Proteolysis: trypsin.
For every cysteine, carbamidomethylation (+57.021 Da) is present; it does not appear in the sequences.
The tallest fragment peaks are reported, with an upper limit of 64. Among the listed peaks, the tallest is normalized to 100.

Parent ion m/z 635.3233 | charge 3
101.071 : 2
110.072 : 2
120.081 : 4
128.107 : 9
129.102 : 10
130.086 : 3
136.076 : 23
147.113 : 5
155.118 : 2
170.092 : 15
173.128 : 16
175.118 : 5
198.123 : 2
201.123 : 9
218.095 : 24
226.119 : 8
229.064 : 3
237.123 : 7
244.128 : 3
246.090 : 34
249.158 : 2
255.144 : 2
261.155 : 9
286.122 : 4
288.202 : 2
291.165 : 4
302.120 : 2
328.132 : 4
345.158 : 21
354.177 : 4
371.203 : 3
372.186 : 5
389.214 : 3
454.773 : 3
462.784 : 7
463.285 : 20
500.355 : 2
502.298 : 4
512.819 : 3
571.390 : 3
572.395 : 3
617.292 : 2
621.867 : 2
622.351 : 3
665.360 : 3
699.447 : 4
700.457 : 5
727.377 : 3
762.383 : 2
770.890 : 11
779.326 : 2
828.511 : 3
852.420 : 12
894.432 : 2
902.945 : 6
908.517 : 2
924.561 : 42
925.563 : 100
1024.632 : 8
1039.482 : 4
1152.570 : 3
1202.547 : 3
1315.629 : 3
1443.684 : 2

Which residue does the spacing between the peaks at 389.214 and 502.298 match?
The distance between the peaks is 113.084, which fits the residue mass of leucine or isoleucine (L/I), 113.084.

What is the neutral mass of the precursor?
1902.948 Da, where the mass equals 3 times (m/z − 1.00728).

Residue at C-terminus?
K = lysine.

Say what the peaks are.
Q immonium: 101.07
F immonium: 120.08
y1-H2O: 129.10
y1-NH3: 130.09
Y immonium: 136.08
y1: 147.11
a2: 173.13
b2: 201.12
y2-NH3: 244.13
y2: 261.16
y3-H2O: 371.20
y3-NH3: 372.19
y3: 389.21
y4: 502.30
y5: 665.36
y11++: 727.38
y12-NH3++: 762.38
y12++: 770.89
y13++: 852.42
y14-NH3++: 894.43
y14++: 902.95

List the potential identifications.
1. VTYSEENRIFYLQNK - very high, 99%
Likely also present: NMVPQQALVIR, charge 2, m/z 634.86; its peaks: y1 175.12, b2 246.09, y2 288.20, b3 345.16, y4 500.36, y5 571.39, y6 699.45, y8 924.56